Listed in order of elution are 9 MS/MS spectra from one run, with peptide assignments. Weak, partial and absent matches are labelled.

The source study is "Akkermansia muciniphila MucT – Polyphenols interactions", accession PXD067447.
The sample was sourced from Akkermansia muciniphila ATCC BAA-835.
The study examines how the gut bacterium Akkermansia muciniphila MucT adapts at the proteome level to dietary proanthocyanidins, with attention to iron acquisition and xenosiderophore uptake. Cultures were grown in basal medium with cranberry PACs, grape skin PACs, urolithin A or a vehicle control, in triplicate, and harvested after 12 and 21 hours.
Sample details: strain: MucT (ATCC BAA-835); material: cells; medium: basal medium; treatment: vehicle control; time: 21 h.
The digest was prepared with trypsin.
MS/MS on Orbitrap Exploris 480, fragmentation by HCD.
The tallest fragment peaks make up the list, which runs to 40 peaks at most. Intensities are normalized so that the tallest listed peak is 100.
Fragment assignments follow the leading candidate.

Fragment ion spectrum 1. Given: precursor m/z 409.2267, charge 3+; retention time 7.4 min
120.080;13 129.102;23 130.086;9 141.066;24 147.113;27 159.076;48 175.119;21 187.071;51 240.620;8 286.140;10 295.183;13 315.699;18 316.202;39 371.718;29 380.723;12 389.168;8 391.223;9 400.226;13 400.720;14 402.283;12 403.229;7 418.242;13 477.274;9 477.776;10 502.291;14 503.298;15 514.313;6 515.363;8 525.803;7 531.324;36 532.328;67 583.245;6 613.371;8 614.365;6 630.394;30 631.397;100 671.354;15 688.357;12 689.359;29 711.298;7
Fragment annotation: 175.119 (y1 +R), 402.283 (y3 +VK), 515.363 (y4 +I), 240.620 (b4^2), 583.245 (b5 +C), 711.298 (b6 +Q)
Possible sequences:
1) RHADCQIVKR 90%
PTMs: none | Molecular formula: C50H88N20O14S | Calculated monoisotopic mass: 1224.6510 Da | Protein match: Large ribosomal subunit protein bL36 (rpmJ, B2ULH4) | Organism: Akkermansia muciniphila

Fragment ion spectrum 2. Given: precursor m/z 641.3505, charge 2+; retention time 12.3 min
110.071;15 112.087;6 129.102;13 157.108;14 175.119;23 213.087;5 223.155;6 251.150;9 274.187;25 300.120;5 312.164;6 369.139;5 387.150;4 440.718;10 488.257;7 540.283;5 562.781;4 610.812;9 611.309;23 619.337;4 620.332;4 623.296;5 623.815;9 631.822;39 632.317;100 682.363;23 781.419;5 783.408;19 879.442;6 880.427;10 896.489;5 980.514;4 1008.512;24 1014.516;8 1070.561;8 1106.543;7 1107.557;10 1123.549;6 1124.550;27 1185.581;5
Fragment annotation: 175.119 (y1 +R), 274.187 (y2 +V), 251.150 (b2 +HL), 1008.512 (b8), 157.108 (y1-H2O), 1014.516 (y8-NH3), 223.155 (a2), 980.514 (a8), 110.071 (immonium H), 112.087 (immonium R-NH3)
Possible sequences:
1) HLETLREEVR 90%
PTMs: none | Molecular formula: C54H92N18O18 | Calculated monoisotopic mass: 1280.6837 Da | Protein match: RNA helicase (Amuc_0808, B2UQA6) | Organism: Akkermansia muciniphila

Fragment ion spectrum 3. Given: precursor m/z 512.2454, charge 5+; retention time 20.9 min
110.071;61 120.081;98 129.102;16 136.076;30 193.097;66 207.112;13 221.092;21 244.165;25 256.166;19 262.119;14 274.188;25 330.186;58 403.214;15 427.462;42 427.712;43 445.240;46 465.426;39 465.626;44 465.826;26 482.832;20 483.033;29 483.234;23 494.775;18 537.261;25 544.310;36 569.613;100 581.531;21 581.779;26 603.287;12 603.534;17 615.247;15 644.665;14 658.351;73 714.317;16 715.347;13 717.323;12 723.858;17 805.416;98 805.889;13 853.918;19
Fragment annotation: 274.188 (y2 +VR), 494.775 (y7^2), 330.186 (y7^3), 723.858 (y11^2), 537.261 (y12^3 +Y), 853.918 (y13^2 +P), 569.613 (y13^3), 465.426 (y18^5), 482.832 (y19^5 +S), 615.247 (b5), 714.317 (b6 +V), 715.347 (y11-NH3^2), 207.112 (a2), 110.071 (immonium H), 120.081 (immonium F), 136.076 (immonium Y), 465.626 (y18^5+i), 465.826 (y18^5+2i), 483.033 (y19^5+i), 483.234 (y19^5+2i)
Possible sequences:
1) FSHNEVHPYDEVDWTRRDVR 90%
PTMs: none | Molecular formula: C112H161N35O35 | Calculated monoisotopic mass: 2556.1894 Da | Protein match: Vitamin B12-dependent ribonucleotide reductase (Amuc_1970, B2UNR7) | Organism: Akkermansia muciniphila

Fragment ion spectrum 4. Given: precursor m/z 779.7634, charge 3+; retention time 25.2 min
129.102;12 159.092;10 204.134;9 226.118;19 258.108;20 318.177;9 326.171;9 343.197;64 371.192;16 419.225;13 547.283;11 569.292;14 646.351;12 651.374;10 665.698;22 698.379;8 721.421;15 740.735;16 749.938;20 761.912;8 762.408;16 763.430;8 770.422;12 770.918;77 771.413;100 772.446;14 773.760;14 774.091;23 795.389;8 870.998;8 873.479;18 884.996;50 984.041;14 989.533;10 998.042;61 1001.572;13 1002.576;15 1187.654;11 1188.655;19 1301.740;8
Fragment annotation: 343.197 (y3 +PQV), 569.292 (y5 +PE), 795.389 (y7 +PE), 721.421 (b13^2), 884.996 (b16^2 +TPE), 998.042 (b18^2 +PE), 326.171 (y3-NH3), 763.430 (b14-NH3^2), 989.533 (b18-NH3^2), 773.760 (parent-H2O^3), 774.091 (parent-NH3^3)
Possible sequences:
1) DRLLRPANVVVAHTPEPEPQV 60%
Another precursor seems to contribute: QEIWKNIVQTNGK, 2+, precursor 779.42. Ions: 204.134 (y2), 258.108 (b2), 318.177 (y3), 371.192 (b3), 419.225 (y4), 547.283 (y5), 646.351 (y6), 873.479 (y8), 1001.572 (y9), 1187.654 (y10)

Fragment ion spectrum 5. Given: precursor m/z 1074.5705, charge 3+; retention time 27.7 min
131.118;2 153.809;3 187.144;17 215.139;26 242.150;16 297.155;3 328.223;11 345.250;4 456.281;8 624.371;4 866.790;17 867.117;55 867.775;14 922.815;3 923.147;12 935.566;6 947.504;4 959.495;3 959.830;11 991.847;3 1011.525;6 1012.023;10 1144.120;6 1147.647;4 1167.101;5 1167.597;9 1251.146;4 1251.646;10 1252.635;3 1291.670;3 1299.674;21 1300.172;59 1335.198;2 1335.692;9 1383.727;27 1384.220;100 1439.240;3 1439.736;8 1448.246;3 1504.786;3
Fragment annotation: 935.566 (y9), 1147.647 (y11 +PD), 1011.525 (y18^2), 1167.101 (y21^2 +PVD), 1251.146 (y23^2 +PA), 1299.674 (y24^2 +P), 1335.198 (y25^2 +A), 1383.727 (y26^2 +P), 215.139 (b2 +TI), 328.223 (b3 +I), 456.281 (b4 +Q), 624.371 (b6 +PA), 1439.240 (y27-NH3^2), 187.144 (a2), 297.155 (int. QPA), 1012.023 (y18^2+i), 1167.597 (y21^2+i), 1251.646 (y23^2+i), 1300.172 (y24^2+i), 1439.736 (y27-NH3^2+i)
Possible sequences:
1) TIIQPAPPAPVDEPERHPEPDLSAPVPVPR 90%
PTMs: none | Molecular formula: C145H229N39O44 | Calculated monoisotopic mass: 3220.6881 Da | Protein match: Tubulin/FtsZ GTPase (Amuc_0152, B2ULV2) | Organism: Akkermansia muciniphila

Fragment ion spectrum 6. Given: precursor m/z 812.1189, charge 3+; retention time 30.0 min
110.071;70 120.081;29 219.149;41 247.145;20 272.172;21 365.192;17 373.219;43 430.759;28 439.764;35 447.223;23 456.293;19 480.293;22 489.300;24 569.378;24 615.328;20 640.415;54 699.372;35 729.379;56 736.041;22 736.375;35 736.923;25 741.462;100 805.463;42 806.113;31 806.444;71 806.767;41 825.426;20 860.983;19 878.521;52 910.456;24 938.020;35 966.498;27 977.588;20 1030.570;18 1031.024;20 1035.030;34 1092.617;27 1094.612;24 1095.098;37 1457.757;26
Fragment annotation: 272.172 (y2 +PR), 456.293 (y4 +AI), 569.378 (y5 +L), 640.415 (y6 +A), 741.462 (y7 +T), 878.521 (y8 +H), 439.764 (y8^2), 977.588 (y9 +V), 489.300 (y9^2), 1092.617 (y10 +D), 805.463 (y15^2), 938.020 (y17^2 +HQ), 1094.612 (y20^2 +EAL), 247.145 (b2 +FV), 447.223 (b4 +EA), 825.426 (b7 +LHQ), 615.328 (b11^2), 1457.757 (b13 +LD), 729.379 (b13^2), 430.759 (y8-H2O^2), 480.293 (y9-H2O^2), 860.983 (y16-NH3^2), 219.149 (a2), 806.113 (parent-H2O^3), 806.444 (parent-NH3^3), 110.071 (immonium H), 120.081 (immonium F)
Possible sequences:
1) FVEALHQHGPLLDVHTALAIPR 99%
PTMs: none | Molecular formula: C112H176N32O29 | Calculated monoisotopic mass: 2433.3281 Da | Protein match: GTP cyclohydrolase FolE2 (folE2, B2ULP4) | Organism: Akkermansia muciniphila

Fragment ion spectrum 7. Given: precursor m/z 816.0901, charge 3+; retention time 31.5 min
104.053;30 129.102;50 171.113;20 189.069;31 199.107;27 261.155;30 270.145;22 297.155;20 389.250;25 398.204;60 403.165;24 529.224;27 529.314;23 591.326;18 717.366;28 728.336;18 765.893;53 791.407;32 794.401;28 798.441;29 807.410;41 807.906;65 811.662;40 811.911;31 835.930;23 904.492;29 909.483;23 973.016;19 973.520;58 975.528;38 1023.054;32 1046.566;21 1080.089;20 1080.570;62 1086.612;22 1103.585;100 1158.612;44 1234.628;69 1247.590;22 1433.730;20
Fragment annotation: 529.314 (y4), 973.016 (y15^2), 189.069 (b2 +MG), 403.165 (b4 +VD), 129.102 (y1-H2O), 104.053 (immonium M)
Possible sequences:
1) MGVDVQDINRQLYQEKPWVK 60%
Another precursor seems to contribute: TPAQMGAALAEAMKNK, 2+, precursor 816.42. Ions: 199.107 (b2), 261.155 (y2), 270.145 (b3), 389.250 (y3), 398.204 (b4), 591.326 (y5), 728.336 (b8), 791.407 (y7), 904.492 (y8), 975.528 (y9), 1046.566 (y10), 1103.585 (y11), 1234.628 (y12), 1433.730 (y14)

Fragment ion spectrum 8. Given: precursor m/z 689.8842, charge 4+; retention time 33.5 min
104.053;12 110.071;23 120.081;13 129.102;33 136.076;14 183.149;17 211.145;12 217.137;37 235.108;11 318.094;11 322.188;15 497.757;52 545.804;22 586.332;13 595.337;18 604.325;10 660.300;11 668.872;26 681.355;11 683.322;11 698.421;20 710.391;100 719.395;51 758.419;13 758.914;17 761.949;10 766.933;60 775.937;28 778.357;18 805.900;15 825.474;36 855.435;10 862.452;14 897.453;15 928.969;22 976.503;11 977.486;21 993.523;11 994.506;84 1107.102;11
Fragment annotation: 683.322 (y6), 897.453 (y8 +TI), 994.506 (y9 +P), 497.757 (y9^2), 698.421 (b6), 545.804 (b10^2), 595.337 (b11^2 +V), 668.872 (b12^2 +F), 719.395 (b13^2 +T), 775.937 (b14^2 +I), 825.474 (b15^2 +V), 976.503 (y9-H2O), 977.486 (y9-NH3), 586.332 (b11-H2O^2), 710.391 (b13-H2O^2), 766.933 (b14-H2O^2), 183.149 (int. IP-CO), 211.145 (int. IP), 110.071 (immonium H), 120.081 (immonium F)
Possible sequences:
1) IRLESVPGHTVFTIVIPTINNHGKN 90%
PTMs: none | Molecular formula: C124H202N36O35 | Calculated monoisotopic mass: 2755.5133 Da | Protein match: histidine kinase (Amuc_0858, B2UQF6) | Organism: Akkermansia muciniphila

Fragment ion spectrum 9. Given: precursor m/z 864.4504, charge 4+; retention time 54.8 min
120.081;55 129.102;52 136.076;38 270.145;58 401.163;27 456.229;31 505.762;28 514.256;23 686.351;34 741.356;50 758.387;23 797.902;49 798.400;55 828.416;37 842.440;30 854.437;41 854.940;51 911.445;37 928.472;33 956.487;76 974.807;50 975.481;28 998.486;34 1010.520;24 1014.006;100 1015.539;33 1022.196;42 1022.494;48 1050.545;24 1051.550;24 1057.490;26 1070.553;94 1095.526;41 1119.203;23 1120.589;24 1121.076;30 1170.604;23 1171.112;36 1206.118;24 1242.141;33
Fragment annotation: 686.351 (y6), 842.440 (y8 +GV), 1050.545 (y10 +HA), 741.356 (y14^2), 797.902 (y15^2 +I), 854.437 (y16^2 +I), 956.487 (y18^2 +GF), 1014.006 (y19^2 +D), 1070.553 (y20^2 +I), 1170.604 (y22^2 +TV), 1206.118 (y23^2 +A), 270.145 (b3-H2O), 401.163 (int. PTSD), 120.081 (immonium F), 798.400 (y15^2+i), 854.940 (y16^2+i), 1051.550 (y10+i), 1171.112 (y22^2+i)
Possible sequences:
1) SSIPTSDITAAATVIDGFIISQTDHAGVTATHTR 90%
PTMs: none | Molecular formula: C148H240N42O53 | Calculated monoisotopic mass: 3453.7376 Da